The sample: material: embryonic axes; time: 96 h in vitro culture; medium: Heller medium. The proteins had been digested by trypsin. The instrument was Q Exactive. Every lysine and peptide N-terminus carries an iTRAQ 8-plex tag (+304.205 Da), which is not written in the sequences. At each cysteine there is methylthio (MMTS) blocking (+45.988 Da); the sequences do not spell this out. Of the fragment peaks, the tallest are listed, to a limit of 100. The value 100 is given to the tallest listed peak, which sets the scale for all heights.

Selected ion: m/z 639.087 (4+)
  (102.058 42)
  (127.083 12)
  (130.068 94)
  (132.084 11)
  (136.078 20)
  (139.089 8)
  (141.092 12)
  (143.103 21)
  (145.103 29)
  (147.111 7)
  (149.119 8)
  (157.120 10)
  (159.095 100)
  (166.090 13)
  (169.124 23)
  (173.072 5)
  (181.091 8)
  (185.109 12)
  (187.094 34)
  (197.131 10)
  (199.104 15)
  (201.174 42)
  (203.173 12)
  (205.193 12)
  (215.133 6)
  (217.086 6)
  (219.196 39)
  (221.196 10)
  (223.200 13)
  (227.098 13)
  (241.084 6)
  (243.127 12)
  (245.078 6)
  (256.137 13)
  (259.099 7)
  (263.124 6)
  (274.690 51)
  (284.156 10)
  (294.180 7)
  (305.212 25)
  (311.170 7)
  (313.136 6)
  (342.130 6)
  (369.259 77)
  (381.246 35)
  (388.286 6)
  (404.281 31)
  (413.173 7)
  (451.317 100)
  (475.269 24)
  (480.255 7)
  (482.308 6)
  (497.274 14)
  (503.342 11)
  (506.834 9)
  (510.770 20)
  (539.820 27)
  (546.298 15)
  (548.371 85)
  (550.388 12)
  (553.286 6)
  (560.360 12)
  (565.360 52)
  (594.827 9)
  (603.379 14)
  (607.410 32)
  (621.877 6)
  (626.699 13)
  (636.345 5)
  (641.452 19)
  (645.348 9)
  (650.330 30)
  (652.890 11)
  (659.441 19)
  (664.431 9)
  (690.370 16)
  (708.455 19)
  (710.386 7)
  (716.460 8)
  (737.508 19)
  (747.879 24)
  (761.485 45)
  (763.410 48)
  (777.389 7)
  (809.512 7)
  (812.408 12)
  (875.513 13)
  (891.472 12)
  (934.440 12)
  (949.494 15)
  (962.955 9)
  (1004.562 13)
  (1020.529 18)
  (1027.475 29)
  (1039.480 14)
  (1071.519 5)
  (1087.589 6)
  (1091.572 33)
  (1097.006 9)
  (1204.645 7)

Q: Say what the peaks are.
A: whole tag at 305.212, int PVN at 311.170, y4++ at 381.246, y1 at 451.317, y8++ at 546.298, y2 at 565.360, b3 at 650.330, y3 at 664.431, y4 at 761.485, b4 at 763.410, b5 at 949.494, b6 at 1020.529, b7 at 1091.572, b8 at 1204.645

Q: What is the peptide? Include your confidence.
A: TEDLWAALEEGSGEPVNK (0.99)